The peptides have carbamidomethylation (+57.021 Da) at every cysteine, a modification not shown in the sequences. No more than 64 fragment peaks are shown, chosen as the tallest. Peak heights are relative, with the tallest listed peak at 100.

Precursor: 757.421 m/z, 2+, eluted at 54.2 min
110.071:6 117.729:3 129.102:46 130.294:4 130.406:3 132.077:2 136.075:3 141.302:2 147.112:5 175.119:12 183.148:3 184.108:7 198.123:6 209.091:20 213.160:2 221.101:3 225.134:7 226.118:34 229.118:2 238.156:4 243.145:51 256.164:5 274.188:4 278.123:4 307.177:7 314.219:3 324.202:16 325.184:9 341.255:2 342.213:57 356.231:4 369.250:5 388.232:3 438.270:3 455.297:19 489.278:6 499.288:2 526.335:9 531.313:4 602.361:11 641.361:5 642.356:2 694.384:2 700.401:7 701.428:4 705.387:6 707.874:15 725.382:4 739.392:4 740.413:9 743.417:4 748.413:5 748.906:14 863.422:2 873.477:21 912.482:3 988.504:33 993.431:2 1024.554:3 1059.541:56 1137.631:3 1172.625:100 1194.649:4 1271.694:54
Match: NKVLADDGVLTNVR
Assignment confidence: 99%
Elemental formula: C64H112N20O22; Calculated mass: 1512.8260 Da; Share of listed intensity explained: 72%; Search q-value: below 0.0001; Precursor neutral mass: 1512.827 Da; Residues whose order the peaks leave open: D7-G8
Explained peaks: 175.119 y1, 274.188 y2, 388.232 y3, 489.278 y4, 602.361 y5, 701.428 y6, 873.477 y8, 988.504 y9, 1059.541 y10, 1172.625 y11, 1271.694 y12, 700.401 y13++, 243.145 b2, 342.213 b3, 455.297 b4, 526.335 b5, 641.361 b6, 912.482 b9, 225.134 b2-H2O, 226.118 b2-NH3, 324.202 b3-H2O, 325.184 b3-NH3, 438.270 b4-NH3, 314.219 a3, 748.413 p-H2O++, 748.906 p-NH3++, 213.160 int VL, 341.255 int KVL

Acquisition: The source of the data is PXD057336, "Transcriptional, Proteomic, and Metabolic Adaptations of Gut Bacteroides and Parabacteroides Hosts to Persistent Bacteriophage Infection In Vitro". Digestion enzyme: trypsin. MS instrument: Orbitrap Exploris 480 | fragmentation: HCD.